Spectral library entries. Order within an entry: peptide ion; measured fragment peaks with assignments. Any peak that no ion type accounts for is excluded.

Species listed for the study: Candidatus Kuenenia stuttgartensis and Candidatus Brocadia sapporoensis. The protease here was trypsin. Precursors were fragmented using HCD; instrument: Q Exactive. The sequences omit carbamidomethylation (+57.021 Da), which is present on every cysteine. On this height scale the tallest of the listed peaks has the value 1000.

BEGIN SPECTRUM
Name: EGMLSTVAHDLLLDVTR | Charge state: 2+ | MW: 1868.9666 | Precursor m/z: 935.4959
# Peak m/z,I(rel),label
143.118,128,int(VA-CO)
169.061,84,b(2)-H2O
171.114,148,int(VA)
173.129,122,int(LS-CO)
175.120,424,y(1)
183.114,115,int(LS-H2O)
187.072,458,b(2)
201.124,275,int(LS)
229.119,134,int(DL)
276.169,100,y(2)
290.117,114,a(3)
300.101,198,b(3)-H2O
318.113,536,b(3)
375.238,655,y(3)
413.188,180,b(4)-H2O
431.197,99,b(4)
490.266,166,y(4)
500.215,99,b(5)-H2O
541.310,132,y(9)++
576.827,83,y(10)++
603.352,195,y(5)
716.433,184,y(6)
720.405,129,y(13)++
829.518,550,y(7)
926.488,139,precursor-H2O++
944.549,448,y(8)
1041.478,83,b(10)
1081.605,739,y(9)
1152.643,1000,y(10)
1251.716,370,y(11)
1352.758,283,y(12)
1439.796,483,y(13)
END SPECTRUM
Confidence: 99%

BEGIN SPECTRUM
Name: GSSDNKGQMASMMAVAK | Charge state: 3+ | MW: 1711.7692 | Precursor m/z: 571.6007
# Peak m/z,I(rel),label
129.103,1000,y(1)-H2O
130.087,226,y(1)-NH3
145.061,284,b(2)
147.113,314,y(1)
200.140,84,y(2)-H2O
201.124,186,y(2)-NH3
218.151,427,y(2)
317.221,147,y(3)
388.256,161,y(4)
650.345,101,y(6)
737.371,307,y(7)
774.336,128,b(8)
808.409,183,y(8)
END SPECTRUM
Confidence: 99%

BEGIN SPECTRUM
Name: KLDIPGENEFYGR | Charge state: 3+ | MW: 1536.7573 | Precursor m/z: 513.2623
# Peak m/z,I(rel),label
112.088,84,Imm-R-NH3
120.081,943,Imm-F
136.076,1000,Imm-Y
158.093,143,y(1)-NH3
175.120,686,y(1)
215.115,109,y(2)-NH3
232.141,388,y(2)
284.124,171,int(PGE)
339.204,97,b(3)-H2O
357.215,91,b(3)
378.177,99,y(3)-NH3
395.206,697,y(3)
442.305,203,a(4)
470.298,339,b(4)
527.208,112,int(PGENE)
542.274,557,y(4)
671.320,152,y(5)
785.357,122,y(6)
954.398,77,y(8)-NH3
END SPECTRUM
Confidence: 99%

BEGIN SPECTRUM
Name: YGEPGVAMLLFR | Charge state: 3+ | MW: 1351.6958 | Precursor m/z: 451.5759
# Peak m/z,I(rel),label
102.056,51,Imm-E
104.054,535,Imm-M
120.081,250,Imm-F
127.087,341,int(PG-CO)
136.076,479,Imm-Y
155.082,428,int(PG)
158.093,93,y(1)-NH3
175.091,163,int(AM-CO)
175.120,557,y(1)
187.073,53,int(GE)
193.099,55,a(2)
199.181,116,int(LL-CO)
203.086,170,int(AM)
217.138,186,int(ML-CO)
221.093,183,b(2)
227.176,69,int(LL)
233.166,142,int(LF-CO)
245.132,163,int(ML)
254.151,373,int(PGV)
261.161,77,int(LF)
284.125,53,int(GEP)
305.161,319,y(2)-NH3
316.171,89,int(AML)
322.188,374,y(2)
325.188,170,int(PGVA)
350.136,156,b(3)
418.245,86,y(3)-NH3
435.273,957,y(3)
456.231,44,int(PGVAM)
476.214,77,a(5)
504.212,220,b(5)
531.328,61,y(4)-NH3
548.358,1000,y(4)
575.283,52,a(6)
603.282,155,b(6)
674.318,112,b(7)
679.398,475,y(5)
750.437,292,y(6)
END SPECTRUM
Confidence: 99%